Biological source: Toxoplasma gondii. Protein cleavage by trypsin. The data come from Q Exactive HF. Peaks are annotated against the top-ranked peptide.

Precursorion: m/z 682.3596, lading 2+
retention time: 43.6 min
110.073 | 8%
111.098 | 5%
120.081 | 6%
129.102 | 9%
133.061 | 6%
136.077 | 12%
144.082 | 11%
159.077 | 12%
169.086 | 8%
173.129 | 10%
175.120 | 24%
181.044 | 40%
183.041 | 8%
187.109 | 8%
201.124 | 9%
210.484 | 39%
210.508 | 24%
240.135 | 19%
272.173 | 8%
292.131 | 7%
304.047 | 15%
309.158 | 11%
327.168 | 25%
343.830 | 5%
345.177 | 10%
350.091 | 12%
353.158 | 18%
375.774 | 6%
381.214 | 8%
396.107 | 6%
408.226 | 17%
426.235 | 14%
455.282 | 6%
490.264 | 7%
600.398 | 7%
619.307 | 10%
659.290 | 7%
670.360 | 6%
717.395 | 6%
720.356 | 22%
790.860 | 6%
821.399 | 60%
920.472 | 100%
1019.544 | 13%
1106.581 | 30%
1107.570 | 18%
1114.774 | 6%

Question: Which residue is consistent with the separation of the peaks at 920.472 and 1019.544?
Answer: Peak-to-peak difference 99.072; matches valine (V), residue mass 99.068.

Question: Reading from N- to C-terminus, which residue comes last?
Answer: It is arginine (R).

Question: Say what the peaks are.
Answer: y1 +R 175.12 | y4 +LSD 490.26 | y5 +E 619.31 | y6 +T 720.36 | y7 +T 821.40 | y8 +V 920.47 | y9 +V 1019.54 | y10 +S 1106.58 | b2 +GT 159.08 | b4 +VS 345.18 | b3-H2O 240.14 | b4-H2O 327.17 | b5-H2O 426.24 | TV-CO internal 173.13 | VS internal 187.11 | TV internal 201.12

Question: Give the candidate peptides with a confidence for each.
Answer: GTVSVVTTELSDR (prob. 0.99)